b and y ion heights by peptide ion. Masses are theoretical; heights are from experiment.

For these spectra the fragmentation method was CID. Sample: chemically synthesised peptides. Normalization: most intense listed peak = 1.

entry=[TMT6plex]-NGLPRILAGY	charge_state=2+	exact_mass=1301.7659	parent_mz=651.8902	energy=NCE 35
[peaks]
239.103 / 0.090 [y2], 310.140 / 0.060 [y3], 344.213 / 0.240 [b1], 384.240 / 0.540 [b5++], 401.235 / 0.320 [b2]
423.224 / 0.060 [y4], 440.782 / 0.180 [b6++], 451.777 / 0.010 [y8++], 480.287 / 0.030 [y9++], 497.324 / 0.370 [b7++]
514.319 / 1.000 [b3], 532.843 / 0.370 [b8++], 536.308 / 0.030 [y5], 561.353 / 0.780 [b9++], 611.371 / 0.030 [b4]
692.409 / 0.030 [y6], 767.473 / 0.070 [b5], 789.462 / 0.720 [y7], 880.557 / 0.030 [b6], 902.546 / 0.120 [y8]
959.567 / 0.380 [y9], 993.641 / 0.060 [b7], 1064.678 / 0.050 [b8], 1121.699 / 0.050 [b9]

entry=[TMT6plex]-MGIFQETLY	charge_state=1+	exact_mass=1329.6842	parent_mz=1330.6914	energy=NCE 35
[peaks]
418.232 / 0.222 [b2], 531.316 / 0.533 [b3], 678.385 / 0.511 [b4], 806.443 / 0.600 [b5], 935.486 / 0.978 [b6]
1036.533 / 1.000 [b7], 1149.618 / 0.778 [b8]

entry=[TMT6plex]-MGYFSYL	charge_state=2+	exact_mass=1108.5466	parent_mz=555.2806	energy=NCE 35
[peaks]
295.165 / 0.305 [y2], 382.197 / 0.130 [y3], 529.266 / 0.261 [y4], 581.295 / 0.305 [b3], 728.364 / 0.305 [b4]
815.396 / 0.783 [b5], 978.459 / 1.000 [b6]

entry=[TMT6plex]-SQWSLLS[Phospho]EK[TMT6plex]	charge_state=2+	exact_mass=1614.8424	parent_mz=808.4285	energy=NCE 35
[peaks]
317.202 / 0.140 [b1], 376.276 / 0.880 [y1], 393.204 / 0.020 [y4++], 445.261 / 0.310 [b2], 505.318 / 1.000 [y2]
586.302 / 0.040 [y7++], 631.340 / 0.490 [b3], 650.331 / 0.070 [y8++], 672.317 / 0.260 [y3], 718.372 / 0.340 [b4]
785.401 / 0.280 [y4], 831.456 / 0.380 [b5], 898.485 / 0.140 [y5], 944.540 / 0.590 [b6], 985.517 / 0.240 [y6]
1111.539 / 0.050 [b7], 1171.596 / 0.140 [y7], 1240.581 / 0.070 [b8]

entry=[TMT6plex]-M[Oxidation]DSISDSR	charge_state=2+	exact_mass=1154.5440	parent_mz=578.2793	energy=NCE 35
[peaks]
175.119 / 0.020 [y1], 262.151 / 1.000 [y2], 377.206 / 0.030 [b1], 464.210 / 0.020 [y4], 492.233 / 0.120 [b2]
664.326 / 0.200 [y6], 692.349 / 0.050 [b4], 779.381 / 0.040 [b5], 894.408 / 0.910 [b6], 981.440 / 0.020 [b7]

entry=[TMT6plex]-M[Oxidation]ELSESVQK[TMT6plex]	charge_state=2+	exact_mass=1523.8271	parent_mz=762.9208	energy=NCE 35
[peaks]
376.276 / 0.610 [y1], 377.206 / 0.310 [b1], 504.334 / 0.760 [y2], 506.248 / 0.540 [b2], 603.403 / 0.310 [y3]
619.332 / 0.320 [b3], 690.435 / 0.900 [y4], 706.364 / 0.170 [b4], 819.477 / 0.380 [y5], 835.407 / 0.560 [b5]
906.509 / 0.790 [y6], 922.439 / 0.240 [b6], 1019.593 / 1.000 [y7], 1021.507 / 0.240 [b7], 1148.636 / 0.630 [y8]
1149.566 / 0.520 [b8]

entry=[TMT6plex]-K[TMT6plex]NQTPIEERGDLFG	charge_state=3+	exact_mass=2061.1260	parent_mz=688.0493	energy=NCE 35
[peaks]
223.108 / 0.048 [y2], 294.218 / 0.071 [b1++], 351.239 / 0.143 [b2++], 415.268 / 0.381 [b3++], 465.792 / 0.524 [b4++]
514.319 / 0.048 [b5++], 566.785 / 0.024 [y10++], 570.861 / 0.476 [b6++], 587.428 / 0.143 [b1], 635.382 / 1.000 [b7++]
664.341 / 0.214 [y6], 699.903 / 0.143 [b8++], 701.471 / 0.095 [b2], 777.954 / 0.048 [b9++], 793.384 / 0.452 [y7]
829.530 / 0.071 [b3], 863.978 / 0.286 [b11++], 920.520 / 0.143 [b12++], 922.427 / 0.167 [y8], 930.577 / 0.191 [b4]
1035.510 / 0.048 [y9], 1132.563 / 0.762 [y10], 1140.714 / 0.024 [b6], 1233.611 / 0.095 [y11], 1475.713 / 0.048 [y13]

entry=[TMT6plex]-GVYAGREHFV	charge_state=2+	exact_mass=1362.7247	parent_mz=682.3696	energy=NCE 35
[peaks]
265.155 / 0.040 [y2], 287.192 / 0.170 [b1], 386.260 / 0.270 [b2], 402.214 / 0.110 [y3], 417.245 / 0.190 [b6++]
481.766 / 0.260 [b7++], 489.743 / 0.020 [y8++], 531.256 / 0.050 [y4], 539.277 / 0.020 [y9++], 549.323 / 0.240 [b3]
550.296 / 1.000 [b8++], 620.361 / 0.200 [b4], 623.830 / 0.990 [b9++], 677.382 / 0.010 [b5], 687.357 / 0.010 [y5]
744.379 / 0.160 [y6], 815.416 / 0.210 [y7], 833.483 / 0.110 [b6], 962.526 / 0.130 [b7], 978.479 / 0.470 [y8]
1077.548 / 0.100 [y9], 1099.585 / 0.040 [b8]

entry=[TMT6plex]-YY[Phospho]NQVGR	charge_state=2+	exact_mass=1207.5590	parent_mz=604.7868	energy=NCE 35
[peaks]
175.119 / 0.140 [y1], 230.137 / 0.300 [y4++], 232.140 / 0.370 [y2], 331.209 / 0.260 [y3], 393.234 / 0.320 [b1]
408.674 / 0.040 [y6++], 459.267 / 0.160 [y4], 573.310 / 0.530 [y5], 636.263 / 0.130 [b2], 750.306 / 0.350 [b3]
816.340 / 0.410 [y6], 878.365 / 0.720 [b4], 977.433 / 1.000 [b5], 1034.455 / 0.910 [b6]